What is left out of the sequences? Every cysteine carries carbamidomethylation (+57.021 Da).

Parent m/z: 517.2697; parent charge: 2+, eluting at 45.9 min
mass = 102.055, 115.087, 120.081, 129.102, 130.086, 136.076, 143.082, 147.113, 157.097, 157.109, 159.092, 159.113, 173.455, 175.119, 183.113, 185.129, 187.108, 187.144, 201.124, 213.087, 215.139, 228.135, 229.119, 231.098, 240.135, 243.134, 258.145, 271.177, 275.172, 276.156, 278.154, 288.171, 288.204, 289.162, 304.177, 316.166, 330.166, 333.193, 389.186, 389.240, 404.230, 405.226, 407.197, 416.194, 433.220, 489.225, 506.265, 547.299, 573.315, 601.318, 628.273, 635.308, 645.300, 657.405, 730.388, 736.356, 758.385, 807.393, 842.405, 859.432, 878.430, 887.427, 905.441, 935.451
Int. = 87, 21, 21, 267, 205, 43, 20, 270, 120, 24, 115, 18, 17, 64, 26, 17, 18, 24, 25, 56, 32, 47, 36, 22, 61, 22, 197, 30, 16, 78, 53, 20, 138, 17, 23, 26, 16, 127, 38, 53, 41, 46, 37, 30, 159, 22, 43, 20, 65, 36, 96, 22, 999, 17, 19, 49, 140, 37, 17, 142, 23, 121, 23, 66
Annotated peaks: {"147.11": "y1 +K", "276.16": "y2 +E", "389.24": "y3 +I", "601.32": "y5 +PD", "304.18": "b2 +RF", "433.22": "b3 +E", "645.30": "b5 +PD", "758.39": "b6 +I", "887.43": "b7 +E", "129.10": "y1-H2O", "130.09": "y1-NH3", "258.15": "y2-H2O", "416.19": "b3-NH3", "628.27": "b5-NH3", "405.23": "a3", "730.39": "a6", "859.43": "a7", "201.12": "internal DI-CO", "213.09": "internal PD", "215.14": "internal IE-CO", "229.12": "internal DI", "243.13": "internal IE", "102.06": "imm E", "120.08": "imm F"}
Peptide: RFEPDIEK 0.99
Modifications: none
Chemical formula: C46H72N12O15
Calculated mass: 1032.5240 Da
Error: +0.8 ppm
Share of listed intensity explained: 66%
Bond coverage: 5 of 7
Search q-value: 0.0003
Species: Fusobacterium nucleatum
Stretches of unproven order: R1-F2, P4-D5
Probable co-eluting peptide: VGAATEVEMK [z=2] - b2 157.10, b3 228.14, y2 278.15, y3 407.20, y4 506.27, y5 635.31, y6 736.36, y7 807.39, y8 878.43, y9 935.45

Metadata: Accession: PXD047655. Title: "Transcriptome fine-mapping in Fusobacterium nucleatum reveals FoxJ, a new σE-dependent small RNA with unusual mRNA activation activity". The biological material was derived from Fusobacterium nucleatum subsp. nucleatum ATCC 23726. Experimental condition: strain: ATCC 23726; material: cells; genome: NZ_CP028109.1. Proteolytic enzyme: trypsin. Which instrument and fragmentation? Orbitrap Fusion and HCD.